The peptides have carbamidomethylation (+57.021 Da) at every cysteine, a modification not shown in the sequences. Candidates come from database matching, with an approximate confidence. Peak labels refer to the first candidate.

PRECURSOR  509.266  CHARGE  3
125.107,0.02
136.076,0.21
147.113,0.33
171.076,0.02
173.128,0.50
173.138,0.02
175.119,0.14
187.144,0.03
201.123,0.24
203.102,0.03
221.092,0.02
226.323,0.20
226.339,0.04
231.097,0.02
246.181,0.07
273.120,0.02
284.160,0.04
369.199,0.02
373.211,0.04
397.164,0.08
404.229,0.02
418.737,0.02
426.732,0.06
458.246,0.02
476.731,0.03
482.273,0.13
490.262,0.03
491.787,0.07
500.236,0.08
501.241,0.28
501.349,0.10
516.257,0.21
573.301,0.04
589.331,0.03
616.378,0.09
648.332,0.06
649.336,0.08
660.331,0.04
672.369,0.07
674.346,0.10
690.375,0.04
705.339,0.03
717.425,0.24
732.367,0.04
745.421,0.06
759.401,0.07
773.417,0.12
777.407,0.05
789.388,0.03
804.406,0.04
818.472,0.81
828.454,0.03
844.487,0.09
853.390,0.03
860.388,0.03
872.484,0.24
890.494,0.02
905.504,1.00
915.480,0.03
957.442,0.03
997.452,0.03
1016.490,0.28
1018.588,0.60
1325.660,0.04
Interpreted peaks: y1 +K (147.113) | y6 (705.339) | y7 +V (804.406) | y11 (1325.660) | b2 +TV (201.123) | y8-NH3 (915.480) | y8-NH3^2 (458.246) | b3-H2O (284.160) | a2 (173.128) | Y immonium (136.076)
Putative peptide: TVTEYKVEEDGKK 90%
Modified residues: none; Theoretical neutral mass: 1524.7672 Da; Intensity explained: 19%; Precursor neutral mass: 1524.776 Da
Probable second peptide in the scan: LSTTDRVVK, charge 2, m/z 509.80; its peaks: y2 (246.181) | y4 (501.349) | y5 (616.378) | b6 (674.346) | y6 (717.425) | b7 (773.417) | y7 (818.472) | b8 (872.484) | y8 (905.504)

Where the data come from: Sample organism: Rattus norvegicus. Sample conditions: strain: Brown Norway; material: visual cortex; treatment: orchiectomy. The digestion used trypsin. MS instrument: Orbitrap Exploris 480.